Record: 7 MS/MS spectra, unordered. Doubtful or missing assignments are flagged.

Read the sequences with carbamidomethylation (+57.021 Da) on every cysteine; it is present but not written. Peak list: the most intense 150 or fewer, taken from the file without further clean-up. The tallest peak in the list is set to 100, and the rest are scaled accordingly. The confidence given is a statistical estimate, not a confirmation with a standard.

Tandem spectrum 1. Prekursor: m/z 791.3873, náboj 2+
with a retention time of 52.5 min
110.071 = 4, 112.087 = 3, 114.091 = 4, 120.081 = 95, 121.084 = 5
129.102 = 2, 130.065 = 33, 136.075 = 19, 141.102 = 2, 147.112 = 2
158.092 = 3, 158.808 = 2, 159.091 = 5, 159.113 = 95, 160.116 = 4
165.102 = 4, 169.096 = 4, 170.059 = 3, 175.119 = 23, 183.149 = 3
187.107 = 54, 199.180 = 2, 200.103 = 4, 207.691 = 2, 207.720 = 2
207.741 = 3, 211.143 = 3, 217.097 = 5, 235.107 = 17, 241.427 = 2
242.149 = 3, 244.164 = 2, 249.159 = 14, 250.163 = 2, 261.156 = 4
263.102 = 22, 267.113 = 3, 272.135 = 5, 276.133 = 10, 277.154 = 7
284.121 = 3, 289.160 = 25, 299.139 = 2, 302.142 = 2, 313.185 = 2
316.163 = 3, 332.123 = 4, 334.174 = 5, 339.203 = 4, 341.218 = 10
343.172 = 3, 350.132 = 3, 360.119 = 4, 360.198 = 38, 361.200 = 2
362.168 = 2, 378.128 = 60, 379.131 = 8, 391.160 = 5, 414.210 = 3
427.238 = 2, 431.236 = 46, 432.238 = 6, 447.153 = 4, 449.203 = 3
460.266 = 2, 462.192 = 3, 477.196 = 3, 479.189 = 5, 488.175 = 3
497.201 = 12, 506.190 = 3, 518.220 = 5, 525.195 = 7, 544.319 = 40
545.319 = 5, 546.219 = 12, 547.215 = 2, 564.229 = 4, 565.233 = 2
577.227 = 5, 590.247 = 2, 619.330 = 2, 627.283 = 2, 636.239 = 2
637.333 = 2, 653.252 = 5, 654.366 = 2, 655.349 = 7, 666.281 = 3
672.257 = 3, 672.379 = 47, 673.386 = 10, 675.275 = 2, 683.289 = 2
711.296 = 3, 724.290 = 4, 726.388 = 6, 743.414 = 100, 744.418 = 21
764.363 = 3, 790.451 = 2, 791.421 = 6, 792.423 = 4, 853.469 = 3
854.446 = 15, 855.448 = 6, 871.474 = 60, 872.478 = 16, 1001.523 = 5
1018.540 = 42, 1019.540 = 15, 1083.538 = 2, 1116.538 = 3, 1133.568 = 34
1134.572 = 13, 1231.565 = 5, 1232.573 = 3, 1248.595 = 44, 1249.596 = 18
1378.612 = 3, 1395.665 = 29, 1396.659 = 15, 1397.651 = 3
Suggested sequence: SVFDDFQAQLAANR
Confidence: 0.99
Modified residues: none | Share of listed intensity explained: 81%
Interpreted peaks: 743.414 (y7) | 159.113 (a2) | 120.081 (immonium F) | 871.474 (y8) | 378.128 (int. FDD) | 187.107 (b2) | 672.379 (y6) | 431.236 (y4) | 1248.595 (y11) | 1018.540 (y9) | 544.319 (y5) | 360.198 (y3) | 1133.568 (y10) | 1395.665 (y12) | 289.160 (y2) | 175.119 (y1) | 263.102 (int. FD) | 744.418 (y7 M+1) | 1249.596 (y11 M+1) | 235.107 (int. FD-CO) | 872.478 (y8 M+1) | 1019.540 (y9 M+1) | 1396.659 (y12 M+1) | 854.446 (y8-NH3) | 1134.572 (y10 M+1) | 546.219 (b5-H2O) | 276.133 (int. FQ) | 673.386 (y6 M+1) | 379.131 (int. FDD M+1) | 655.349 (y6-NH3) | 525.195 (int. FDDF) | 726.388 (y7-NH3) | 432.238 (y4 M+1) | 855.448 (y8-NH3 M+1) | 1231.565 (y11-NH3) | 272.135 (y2-NH3) | 545.319 (y5 M+1) | 334.174 (b3) | 391.160 (int. DFQ) | 1001.523 (y9-NH3) | 121.084 (immonium F M+1) | 160.116 (a2 M+1) | 169.096 (b2-H2O) | 200.103 (int. QA) | 564.229 (b5) | 414.210 (y4-NH3) | 1116.538 (y10-NH3) | 158.092 (y1-NH3) | 477.196 (int. VFDD) | 506.190 (int. DDFQ) | 343.172 (y3-NH3) | 242.149 (int. QL) | 449.203 (b4) | 316.163 (b3-H2O) | 711.296 (b6) | 1397.651 (y12 M+2) | 112.087 (immonium R-NH3) | 1232.573 (y11-NH3 M+1) | 361.200 (y3 M+1) | 362.168 (int. VFD) | 565.233 (b5 M+1) | 313.185 (int. AQL)

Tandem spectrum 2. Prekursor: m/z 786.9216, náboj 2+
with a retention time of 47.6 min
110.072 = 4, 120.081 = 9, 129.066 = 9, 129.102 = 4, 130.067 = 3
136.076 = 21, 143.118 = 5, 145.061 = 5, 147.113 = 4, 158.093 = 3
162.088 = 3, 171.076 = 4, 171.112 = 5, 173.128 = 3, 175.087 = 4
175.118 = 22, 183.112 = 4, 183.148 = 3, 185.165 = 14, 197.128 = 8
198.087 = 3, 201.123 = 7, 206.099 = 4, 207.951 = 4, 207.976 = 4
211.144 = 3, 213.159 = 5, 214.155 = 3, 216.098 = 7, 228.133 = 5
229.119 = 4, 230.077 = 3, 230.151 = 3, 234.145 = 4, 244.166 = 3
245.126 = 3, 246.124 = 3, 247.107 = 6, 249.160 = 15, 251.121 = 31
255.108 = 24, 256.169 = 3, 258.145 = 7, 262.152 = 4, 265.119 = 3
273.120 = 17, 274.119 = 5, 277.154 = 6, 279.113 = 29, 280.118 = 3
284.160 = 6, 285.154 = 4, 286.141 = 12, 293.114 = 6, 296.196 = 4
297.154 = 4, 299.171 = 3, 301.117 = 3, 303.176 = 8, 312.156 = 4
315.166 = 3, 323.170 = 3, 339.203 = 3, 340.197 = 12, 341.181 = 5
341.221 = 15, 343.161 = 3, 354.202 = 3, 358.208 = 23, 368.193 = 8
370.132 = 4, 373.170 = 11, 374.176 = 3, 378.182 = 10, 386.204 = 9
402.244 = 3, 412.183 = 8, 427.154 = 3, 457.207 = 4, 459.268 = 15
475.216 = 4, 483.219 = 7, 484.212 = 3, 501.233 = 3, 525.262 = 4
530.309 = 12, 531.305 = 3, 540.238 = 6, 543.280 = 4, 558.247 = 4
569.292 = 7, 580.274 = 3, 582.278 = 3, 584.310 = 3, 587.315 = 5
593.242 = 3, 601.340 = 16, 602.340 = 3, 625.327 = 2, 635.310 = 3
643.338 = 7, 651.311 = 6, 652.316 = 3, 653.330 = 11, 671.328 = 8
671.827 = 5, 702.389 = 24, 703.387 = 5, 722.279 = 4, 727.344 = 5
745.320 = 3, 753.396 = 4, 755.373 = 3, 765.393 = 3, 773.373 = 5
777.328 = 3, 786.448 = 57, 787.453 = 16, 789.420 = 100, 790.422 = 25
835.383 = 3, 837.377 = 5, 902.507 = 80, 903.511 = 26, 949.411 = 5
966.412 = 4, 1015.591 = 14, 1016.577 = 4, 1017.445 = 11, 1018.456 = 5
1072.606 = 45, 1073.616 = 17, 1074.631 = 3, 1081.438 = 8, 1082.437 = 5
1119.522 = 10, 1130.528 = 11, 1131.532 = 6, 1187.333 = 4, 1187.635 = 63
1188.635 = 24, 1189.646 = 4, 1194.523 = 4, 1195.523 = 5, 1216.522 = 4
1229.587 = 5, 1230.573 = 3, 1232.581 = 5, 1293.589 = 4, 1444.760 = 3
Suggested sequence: GASGIDGLISTAAGVQR
Confidence: 0.80
Close rivals: GASGIDGLLSTAAGVQR (confidence 0.15)
These differ only by I and L, which have the same mass.
Interpreted peaks for the leading candidate: 789.420 (y8) | 902.507 (y9) | 1187.635 (y12) | 1072.606 (y11) | 903.511 (y9 M+1) | 790.422 (y8 M+1) | 255.108 (b4-H2O) | 702.389 (y7) | 1188.635 (y12 M+1) | 358.208 (a5) | 175.118 (y1) | 1073.616 (y11 M+1) | 273.120 (b4) | 601.340 (y6) | 459.268 (y4) | 1015.591 (y10) | 286.141 (int. GID) | 530.309 (y5) | 373.170 (int. SGID) | 653.330 (b8-H2O) | 129.066 (b2) | 386.204 (b5) | 671.328 (b8) | 368.193 (b5-H2O) | 303.176 (y2) | 258.145 (int. SGI) | 483.219 (b6-H2O) | 216.098 (b3) | 201.123 (int. IS) | 643.338 (a8) | 540.238 (b7-H2O) | 703.387 (y7 M+1) | 143.118 (int. GI-CO) | 171.112 (int. GI) | 228.133 (int. VQ) | 145.061 (int. SG) | 558.247 (b7) | 183.112 (int. IS-H2O) | 285.154 (int. GVQ) | 229.119 (int. ID) | 1189.646 (y12 M+2) | 245.126 (a4) | 602.340 (y6 M+1) | 584.310 (y6-NH3) | 343.161 (int. GIDG) | 402.244 (y3) | 501.233 (b6) | 299.171 (int. AAGV) | 198.087 (b3-H2O) | 158.093 (y1-NH3) | 1444.760 (y15) | 374.176 (int. SGID M+1) | 173.128 (int. IS-CO)

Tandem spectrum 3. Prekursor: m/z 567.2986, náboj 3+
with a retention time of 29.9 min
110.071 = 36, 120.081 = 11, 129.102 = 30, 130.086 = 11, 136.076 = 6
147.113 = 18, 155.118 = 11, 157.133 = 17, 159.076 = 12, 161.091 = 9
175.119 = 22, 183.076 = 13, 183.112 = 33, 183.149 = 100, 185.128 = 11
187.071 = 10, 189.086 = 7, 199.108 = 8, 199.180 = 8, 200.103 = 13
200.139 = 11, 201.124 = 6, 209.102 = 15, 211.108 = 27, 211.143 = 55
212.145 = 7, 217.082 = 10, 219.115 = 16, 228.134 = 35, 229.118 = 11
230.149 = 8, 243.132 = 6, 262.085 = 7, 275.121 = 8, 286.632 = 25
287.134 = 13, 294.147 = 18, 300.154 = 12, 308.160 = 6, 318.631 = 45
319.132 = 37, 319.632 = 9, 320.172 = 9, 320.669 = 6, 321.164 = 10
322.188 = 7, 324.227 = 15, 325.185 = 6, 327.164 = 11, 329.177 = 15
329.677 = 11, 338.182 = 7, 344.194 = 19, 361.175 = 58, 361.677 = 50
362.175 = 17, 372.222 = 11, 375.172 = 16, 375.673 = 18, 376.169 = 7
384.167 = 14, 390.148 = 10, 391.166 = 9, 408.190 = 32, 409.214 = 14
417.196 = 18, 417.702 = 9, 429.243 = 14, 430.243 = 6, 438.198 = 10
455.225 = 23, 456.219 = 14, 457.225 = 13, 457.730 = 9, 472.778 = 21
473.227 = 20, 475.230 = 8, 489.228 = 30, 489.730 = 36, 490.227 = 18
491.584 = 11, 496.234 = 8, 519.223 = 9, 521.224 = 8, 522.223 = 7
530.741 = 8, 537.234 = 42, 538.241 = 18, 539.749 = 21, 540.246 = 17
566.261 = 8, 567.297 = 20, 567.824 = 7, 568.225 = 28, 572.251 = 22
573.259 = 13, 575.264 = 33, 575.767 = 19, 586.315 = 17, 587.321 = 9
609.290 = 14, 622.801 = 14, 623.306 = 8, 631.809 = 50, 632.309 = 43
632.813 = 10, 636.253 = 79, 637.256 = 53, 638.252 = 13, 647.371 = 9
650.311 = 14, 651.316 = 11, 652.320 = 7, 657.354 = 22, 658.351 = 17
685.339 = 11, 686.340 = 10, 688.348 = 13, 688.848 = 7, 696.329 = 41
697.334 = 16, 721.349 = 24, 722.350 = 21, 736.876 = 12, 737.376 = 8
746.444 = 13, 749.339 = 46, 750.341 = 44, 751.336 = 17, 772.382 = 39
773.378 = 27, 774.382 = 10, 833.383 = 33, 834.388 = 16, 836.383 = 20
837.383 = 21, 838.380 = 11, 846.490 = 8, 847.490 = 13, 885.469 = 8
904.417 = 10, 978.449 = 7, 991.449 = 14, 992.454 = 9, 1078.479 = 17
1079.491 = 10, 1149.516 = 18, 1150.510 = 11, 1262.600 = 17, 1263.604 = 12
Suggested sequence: LNPILASSAHSAEAYR
Confidence: 0.99
Modified residues: none | Share of listed intensity explained: 29%
Interpreted peaks: 631.809 (y12 2+) | 632.309 (y12 2+ M+1) | 696.329 (y6) | 110.071 (immonium H) | 228.134 (b2) | 833.383 (y7) | 575.264 (y11 2+) | 408.190 (y7-H2O 2+) | 211.108 (b2-NH3) | 175.119 (y1) | 539.749 (y10 2+) | 567.297 (p 3+) | 575.767 (y11 2+ M+1) | 417.196 (y7 2+) | 1149.516 (y11) | 1078.479 (y10) | 540.246 (y10 2+ M+1) | 1262.600 (y12) | 834.388 (y7 M+1) | 697.334 (y6 M+1) | 324.227 (int. PIL) | 622.801 (y12-H2O 2+) | 609.290 (y5) | 409.214 (y3) | 991.449 (y9) | 688.348 (y13 2+) | 736.876 (y14 2+) | 1263.604 (y12 M+1) | 1150.510 (y11 M+1) | 491.584 (y14 3+) | 200.139 (a2) | 1079.491 (y10 M+1) | 632.813 (y12 2+ M+2) | 904.417 (y8) | 992.454 (y9 M+1) | 320.172 (y2-H2O) | 623.306 (y12-H2O 2+ M+1) | 496.234 (y9 2+) | 737.376 (y14 2+ M+1) | 521.224 (y4-NH3) | 530.741 (y10-H2O 2+) | 338.182 (y2) | 688.848 (y13 2+ M+1) | 136.076 (immonium Y) | 308.160 (b3-NH3) | 325.185 (b3)

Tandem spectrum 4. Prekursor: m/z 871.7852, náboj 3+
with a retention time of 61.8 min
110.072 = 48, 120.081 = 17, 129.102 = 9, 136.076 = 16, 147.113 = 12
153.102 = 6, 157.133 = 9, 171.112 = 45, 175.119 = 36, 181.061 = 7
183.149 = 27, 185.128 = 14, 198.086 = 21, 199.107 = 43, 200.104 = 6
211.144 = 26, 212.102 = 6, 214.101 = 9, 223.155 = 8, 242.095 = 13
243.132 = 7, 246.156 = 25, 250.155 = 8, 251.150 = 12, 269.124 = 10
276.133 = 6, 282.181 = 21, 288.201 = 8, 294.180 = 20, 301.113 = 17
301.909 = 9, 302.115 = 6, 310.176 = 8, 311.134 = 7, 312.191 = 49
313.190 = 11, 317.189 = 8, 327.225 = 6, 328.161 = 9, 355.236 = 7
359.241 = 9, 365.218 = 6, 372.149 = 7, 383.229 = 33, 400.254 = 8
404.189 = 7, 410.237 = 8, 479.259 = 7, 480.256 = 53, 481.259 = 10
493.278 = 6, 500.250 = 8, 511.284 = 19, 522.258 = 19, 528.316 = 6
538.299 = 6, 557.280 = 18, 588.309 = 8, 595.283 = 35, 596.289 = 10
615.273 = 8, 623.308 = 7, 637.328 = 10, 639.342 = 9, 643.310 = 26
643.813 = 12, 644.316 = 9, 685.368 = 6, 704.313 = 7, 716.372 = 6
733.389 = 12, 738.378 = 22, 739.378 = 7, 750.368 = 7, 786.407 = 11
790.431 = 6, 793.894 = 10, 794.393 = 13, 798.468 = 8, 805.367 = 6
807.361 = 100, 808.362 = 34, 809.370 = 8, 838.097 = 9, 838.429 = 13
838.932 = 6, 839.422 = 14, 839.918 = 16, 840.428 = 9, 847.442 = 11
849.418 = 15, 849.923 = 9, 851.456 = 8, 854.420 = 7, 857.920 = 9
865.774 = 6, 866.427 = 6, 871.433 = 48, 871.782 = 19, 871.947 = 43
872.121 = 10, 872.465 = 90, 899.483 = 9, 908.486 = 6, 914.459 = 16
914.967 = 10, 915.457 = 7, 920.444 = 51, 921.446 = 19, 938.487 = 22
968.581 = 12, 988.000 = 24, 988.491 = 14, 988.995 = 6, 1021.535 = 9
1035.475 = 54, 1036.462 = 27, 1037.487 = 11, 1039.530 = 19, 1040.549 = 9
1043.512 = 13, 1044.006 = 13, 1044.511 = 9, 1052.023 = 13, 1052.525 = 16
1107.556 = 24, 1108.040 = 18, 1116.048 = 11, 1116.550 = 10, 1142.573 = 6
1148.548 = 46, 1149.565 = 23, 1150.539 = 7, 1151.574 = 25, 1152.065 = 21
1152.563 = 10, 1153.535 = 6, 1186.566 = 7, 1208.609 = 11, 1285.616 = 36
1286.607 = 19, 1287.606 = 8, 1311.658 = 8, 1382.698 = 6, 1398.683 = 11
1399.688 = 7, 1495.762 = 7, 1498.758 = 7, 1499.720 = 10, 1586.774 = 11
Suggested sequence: TPLAQQFIQSTLHLDIPDDYAAR
Confidence: 0.99
Modified residues: none | Share of listed intensity explained: 62%
Interpreted peaks: 807.361 (y7) | 1035.475 (y9) | 480.256 (y4) | 920.444 (y8) | 312.191 (b3) | 110.072 (immonium H) | 1148.548 (y10) | 171.112 (a2) | 199.107 (b2) | 1285.616 (y11) | 175.119 (y1) | 595.283 (y5) | 808.362 (y7 M+1) | 383.229 (b4) | 183.149 (int. PL-CO) | 643.310 (y11 2+) | 211.144 (int. PL) | 1151.574 (y20 2+) | 246.156 (y2) | 1107.556 (y19-NH3 2+) | 988.000 (y17 2+) | 282.181 (int. PLA) | 294.180 (b3-H2O) | 871.782 (p 3+) | 511.284 (b5) | 921.446 (y8 M+1) | 120.081 (immonium F) | 136.076 (immonium Y) | 914.459 (y16 2+) | 1052.525 (y18 2+ M+1) | 849.418 (y15-NH3 2+) | 185.128 (int. LA) | 1044.006 (y18-NH3 2+ M+1) | 1043.512 (y18-NH3 2+) | 794.393 (y14 2+ M+1) | 838.429 (y22 3+ M+1) | 1052.023 (y18 2+) | 733.389 (b13 2+) | 251.150 (int. LH) | 643.813 (y11 2+ M+1) | 1116.048 (y19 2+) | 1398.683 (y12) | 847.442 (b15 2+) | 1586.774 (y14) | 786.407 (b7) | 596.289 (y5 M+1) | 1499.720 (y13) | 872.121 (p 3+ M+1) | 914.967 (y16 2+ M+1) | 793.894 (y14 2+) | 1116.550 (y19 2+ M+1) | 481.259 (y4 M+1) | 157.133 (int. LA-CO) | 857.920 (y15 2+) | 838.097 (y22 3+) | 639.342 (b6) | 328.161 (int. AQQ) | 849.923 (y15-NH3 2+ M+1) | 644.316 (y11 2+ M+2) | 899.483 (b8) | 1044.511 (y18-NH3 2+ M+2) | 410.237 (int. PLAQ) | 223.155 (int. LH-CO) | 809.370 (y7 M+2) | 317.189 (y3) | 355.236 (a4) | 479.259 (int. LHLD) | 750.368 (y13 2+) | 404.189 (y7 2+) | 1399.688 (y12 M+1) | 538.299 (int. PLAQQ) | 200.104 (int. AQ) | 365.218 (b4-H2O) | 276.133 (int. QF) | 1142.573 (y20-H2O 2+) | 493.278 (b5-H2O) | 865.774 (p-H2O 3+) | 685.368 (int. PLAQQF)

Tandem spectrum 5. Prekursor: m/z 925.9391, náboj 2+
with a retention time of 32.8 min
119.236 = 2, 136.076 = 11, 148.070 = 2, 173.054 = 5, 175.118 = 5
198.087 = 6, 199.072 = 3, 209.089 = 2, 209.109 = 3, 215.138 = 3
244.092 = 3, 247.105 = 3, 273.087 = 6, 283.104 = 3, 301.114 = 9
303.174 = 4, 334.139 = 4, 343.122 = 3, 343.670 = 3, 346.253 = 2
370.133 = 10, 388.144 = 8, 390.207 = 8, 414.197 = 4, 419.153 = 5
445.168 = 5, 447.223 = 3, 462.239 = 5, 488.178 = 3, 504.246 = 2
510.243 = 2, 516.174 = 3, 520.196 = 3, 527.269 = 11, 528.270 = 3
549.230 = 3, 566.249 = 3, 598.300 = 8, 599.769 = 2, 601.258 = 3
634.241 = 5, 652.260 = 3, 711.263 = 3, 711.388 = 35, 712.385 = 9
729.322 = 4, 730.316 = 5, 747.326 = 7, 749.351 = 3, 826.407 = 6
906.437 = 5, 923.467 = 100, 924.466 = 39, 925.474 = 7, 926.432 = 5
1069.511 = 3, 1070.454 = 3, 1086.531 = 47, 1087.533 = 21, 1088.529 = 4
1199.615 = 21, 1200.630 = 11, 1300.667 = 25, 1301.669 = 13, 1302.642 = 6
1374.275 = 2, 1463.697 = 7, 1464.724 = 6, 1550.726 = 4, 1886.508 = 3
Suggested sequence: GDQSYTLYPDLAHSQR
Confidence: 0.99
Modified residues: none | Share of listed intensity explained: 78%
Interpreted peaks: 923.467 (y8) | 1086.531 (y9) | 924.466 (y8 M+1) | 711.388 (y6) | 1300.667 (y11) | 1199.615 (y10) | 1087.533 (y9 M+1) | 1301.669 (y11 M+1) | 136.076 (immonium Y) | 527.269 (y4) | 370.133 (b4-H2O) | 712.385 (y6 M+1) | 301.114 (b3) | 390.207 (y3) | 598.300 (y5) | 388.144 (b4) | 925.474 (y8 M+2) | 747.326 (b7-H2O) | 1463.697 (y12) | 826.407 (y7) | 462.239 (y8 2+) | 173.054 (b2) | 906.437 (y8-NH3) | 175.118 (y1) | 634.241 (b6-H2O) | 303.174 (y2) | 1088.529 (y9 M+2) | 1550.726 (y13) | 283.104 (b3-H2O) | 652.260 (b6) | 528.270 (y4 M+1) | 1069.511 (y9-NH3) | 244.092 (int. DQ) | 215.138 (int. TL) | 510.243 (y4-NH3)

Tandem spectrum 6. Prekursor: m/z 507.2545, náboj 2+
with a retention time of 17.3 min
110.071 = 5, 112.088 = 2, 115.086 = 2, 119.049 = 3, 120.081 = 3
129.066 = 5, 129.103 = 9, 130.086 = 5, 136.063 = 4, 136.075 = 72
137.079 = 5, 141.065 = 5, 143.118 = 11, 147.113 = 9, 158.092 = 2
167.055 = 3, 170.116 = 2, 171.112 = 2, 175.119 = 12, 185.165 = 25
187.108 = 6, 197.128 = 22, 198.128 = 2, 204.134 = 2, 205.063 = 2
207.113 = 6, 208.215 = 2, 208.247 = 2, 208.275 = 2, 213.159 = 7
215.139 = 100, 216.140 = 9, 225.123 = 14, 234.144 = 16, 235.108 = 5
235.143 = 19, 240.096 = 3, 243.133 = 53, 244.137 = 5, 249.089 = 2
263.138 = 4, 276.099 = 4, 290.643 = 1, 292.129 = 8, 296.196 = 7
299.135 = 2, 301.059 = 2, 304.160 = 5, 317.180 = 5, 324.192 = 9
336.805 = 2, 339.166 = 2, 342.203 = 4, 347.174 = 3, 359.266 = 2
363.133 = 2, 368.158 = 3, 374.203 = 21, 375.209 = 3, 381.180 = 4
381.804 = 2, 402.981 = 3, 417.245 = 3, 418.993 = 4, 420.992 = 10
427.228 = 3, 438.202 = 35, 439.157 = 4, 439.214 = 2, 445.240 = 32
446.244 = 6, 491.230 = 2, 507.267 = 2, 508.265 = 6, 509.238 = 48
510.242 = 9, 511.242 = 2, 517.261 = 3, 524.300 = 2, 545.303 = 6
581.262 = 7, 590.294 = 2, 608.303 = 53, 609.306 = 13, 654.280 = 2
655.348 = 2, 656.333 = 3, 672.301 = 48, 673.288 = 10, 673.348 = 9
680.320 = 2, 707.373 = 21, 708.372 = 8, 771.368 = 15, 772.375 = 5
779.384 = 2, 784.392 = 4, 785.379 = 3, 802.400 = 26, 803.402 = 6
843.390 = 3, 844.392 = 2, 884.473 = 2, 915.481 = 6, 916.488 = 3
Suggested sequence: ELVYAGM[Oxidation]SK
Confidence: 0.99
Modified residues: oxidation on M7 | Share of listed intensity explained: 73%
Interpreted peaks: 215.139 (a2) | 136.075 (immonium Y) | 243.133 (b2) | 608.303 (y6-CH4SO) | 509.238 (y5) | 672.301 (y6) | 438.202 (y4) | 445.240 (y5-CH4SO) | 185.165 (int. LV-CO) | 707.373 (y7-CH4SO) | 374.203 (y4-CH4SO) | 235.143 (int. VY-CO) | 234.144 (y2) | 771.368 (y7) | 225.123 (b2-H2O) | 609.306 (y6-CH4SO M+1) | 129.103 (y1-H2O) | 324.192 (b3-H2O) | 216.140 (a2 M+1) | 147.113 (y1) | 510.242 (y5 M+1) | 708.372 (y7-CH4SO M+1) | 292.129 (int. YAG) | 213.159 (int. LV) | 446.244 (y5-CH4SO M+1) | 207.113 (int. YA-CO) | 772.375 (y7 M+1) | 137.079 (immonium Y M+1) | 244.137 (b2 M+1) | 235.108 (int. YA) | 129.066 (int. AG) | 130.086 (y1-NH3) | 317.180 (y3-CH4SO) | 276.099 (int. AGM[Oxidation]) | 263.138 (int. VY) | 381.180 (y3) | 342.203 (b3) | 375.209 (y4-CH4SO M+1) | 363.133 (int. AGM[Oxidation]S) | 491.230 (y5-H2O) | 511.242 (y5 M+2) | 205.063 (int. GM[Oxidation])

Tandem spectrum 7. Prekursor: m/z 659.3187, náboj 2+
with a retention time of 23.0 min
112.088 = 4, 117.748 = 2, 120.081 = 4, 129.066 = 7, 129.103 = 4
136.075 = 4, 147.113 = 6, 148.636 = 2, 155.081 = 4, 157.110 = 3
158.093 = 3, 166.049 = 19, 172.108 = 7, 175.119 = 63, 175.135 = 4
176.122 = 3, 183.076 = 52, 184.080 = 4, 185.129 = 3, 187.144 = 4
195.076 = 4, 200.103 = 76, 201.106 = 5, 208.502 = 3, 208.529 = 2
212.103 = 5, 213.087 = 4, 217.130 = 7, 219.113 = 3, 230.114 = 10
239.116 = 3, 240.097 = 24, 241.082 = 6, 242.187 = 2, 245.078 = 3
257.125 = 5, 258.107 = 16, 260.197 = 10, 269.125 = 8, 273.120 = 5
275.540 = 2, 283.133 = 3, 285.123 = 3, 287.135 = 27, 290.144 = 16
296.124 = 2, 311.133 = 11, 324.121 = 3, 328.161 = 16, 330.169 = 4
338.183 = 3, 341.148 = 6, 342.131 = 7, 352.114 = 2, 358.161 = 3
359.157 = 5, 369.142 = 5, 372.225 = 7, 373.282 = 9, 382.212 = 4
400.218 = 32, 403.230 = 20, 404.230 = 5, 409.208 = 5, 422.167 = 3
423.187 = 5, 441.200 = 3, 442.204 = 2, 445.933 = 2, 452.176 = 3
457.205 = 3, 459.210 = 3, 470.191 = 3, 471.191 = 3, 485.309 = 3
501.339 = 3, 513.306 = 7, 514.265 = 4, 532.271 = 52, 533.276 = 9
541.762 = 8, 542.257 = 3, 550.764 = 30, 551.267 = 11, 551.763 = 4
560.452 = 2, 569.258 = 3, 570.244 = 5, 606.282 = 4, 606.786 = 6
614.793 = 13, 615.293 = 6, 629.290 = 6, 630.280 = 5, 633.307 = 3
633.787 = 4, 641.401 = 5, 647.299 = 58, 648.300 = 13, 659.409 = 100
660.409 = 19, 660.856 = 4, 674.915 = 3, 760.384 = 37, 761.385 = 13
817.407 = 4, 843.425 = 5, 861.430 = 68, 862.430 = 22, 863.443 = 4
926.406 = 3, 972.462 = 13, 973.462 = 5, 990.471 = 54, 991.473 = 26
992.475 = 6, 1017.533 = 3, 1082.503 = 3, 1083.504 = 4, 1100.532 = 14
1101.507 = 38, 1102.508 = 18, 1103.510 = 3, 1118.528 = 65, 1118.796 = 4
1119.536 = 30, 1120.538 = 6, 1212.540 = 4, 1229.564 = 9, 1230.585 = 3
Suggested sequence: AQQETLDEIDR
Confidence: 0.50
Close rivals: AQQETLDELDR (confidence 0.50)
These differ only by I and L, which have the same mass.
Interpreted peaks for the leading candidate: 200.103 (b2) | 861.430 (y7) | 1118.528 (y9) | 175.119 (y1) | 647.299 (y5) | 990.471 (y8) | 183.076 (b2-NH3) | 532.271 (y4) | 1101.507 (y9-NH3) | 760.384 (y6) | 550.764 (y9-H2O 2+) | 1119.536 (y9 M+1) | 991.473 (y8 M+1) | 240.097 (int. QE-H2O) | 862.430 (y7 M+1) | 403.230 (y3) | 1102.508 (y9-NH3 M+1) | 258.107 (int. QE) | 328.161 (b3) | 290.144 (y2) | 648.300 (y5 M+1) | 614.793 (y10-H2O 2+) | 972.462 (y8-H2O) | 761.385 (y6 M+1) | 311.133 (b3-NH3) | 551.267 (y9-H2O 2+ M+1) | 230.114 (int. QE-CO) | 533.276 (y4 M+1) | 1229.564 (y10-NH3) | 172.108 (a2) | 1120.538 (y9 M+2) | 992.475 (y8 M+2) | 341.148 (int. QET-H2O) | 615.293 (y10-H2O 2+ M+1) | 629.290 (y5-H2O) | 273.120 (y2-NH3) | 404.230 (y3 M+1) | 973.462 (y8-H2O M+1) | 843.425 (y7-H2O) | 359.157 (int. QET) | 201.106 (b2 M+1) | 257.125 (int. QQ) | 514.265 (y4-H2O) | 184.080 (b2-NH3 M+1) | 112.088 (immonium R-NH3) | 245.078 (int. DE) | 158.093 (y1-NH3) | 358.161 (int. LDE) | 457.205 (b4) | 1103.510 (y9-NH3 M+2) | 157.110 (y1-H2O) | 459.210 (int. ETLD) | 176.122 (y1 M+1)

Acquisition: Protease: trypsin. Acquisition details: instrument Q Exactive, fragmentation HCD.